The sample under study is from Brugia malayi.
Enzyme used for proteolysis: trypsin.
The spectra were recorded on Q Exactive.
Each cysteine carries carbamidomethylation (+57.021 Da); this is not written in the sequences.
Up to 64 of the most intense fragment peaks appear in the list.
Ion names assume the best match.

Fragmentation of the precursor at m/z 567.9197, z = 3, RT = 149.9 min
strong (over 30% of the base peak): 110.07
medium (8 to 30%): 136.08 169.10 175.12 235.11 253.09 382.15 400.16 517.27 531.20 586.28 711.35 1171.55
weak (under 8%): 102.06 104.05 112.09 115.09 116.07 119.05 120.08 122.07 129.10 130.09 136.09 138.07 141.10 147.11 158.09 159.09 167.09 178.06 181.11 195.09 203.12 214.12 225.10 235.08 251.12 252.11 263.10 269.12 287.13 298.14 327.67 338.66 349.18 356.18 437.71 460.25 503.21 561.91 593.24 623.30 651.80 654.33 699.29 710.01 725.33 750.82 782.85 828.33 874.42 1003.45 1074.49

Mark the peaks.
y1 +R (175.12), y4 +GVE (460.25), y5 +G (517.27), y6 +H (654.33), y6++ (327.67), y7 +G (711.35), y7++ (356.18), y8 +Y (874.42), y8++ (437.71), y9 +E (1003.45), y10 +A (1074.49), y11 +P (1171.55), y11++ (586.28), y12++ +M (651.80), y13++ +F (725.33), y14++ +D (782.85), b2 +HD (253.09), b3 +F (400.16), b4 +M (531.20), b6 +PA (699.29), b7 +E (828.33), b10++ +YGH (593.24), y1-NH3 (158.09), y2-NH3 (287.13), b2-H2O (235.08), b3-H2O (382.15), a2 (225.10), a4 (503.21), precursor-H2O+++ (561.91), int. PA-CO (141.10), int. GH-CO (167.09), int. PA (169.10), int. GH (195.09), int. GGV (214.12), int. DF-CO (235.11), int. GHG (252.11), int. DF (263.10), int. PAE (298.14), E immonium (102.06), M immonium (104.05), H immonium (110.07), R-NH3 immonium (112.09), F immonium (120.08), Y immonium (136.08)

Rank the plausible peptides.
HDFMPAEYGHGGVER, 0.99

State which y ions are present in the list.
y1, y4, y5, y6, y7, y8, y9, y10, y11, y12, y13 and y14.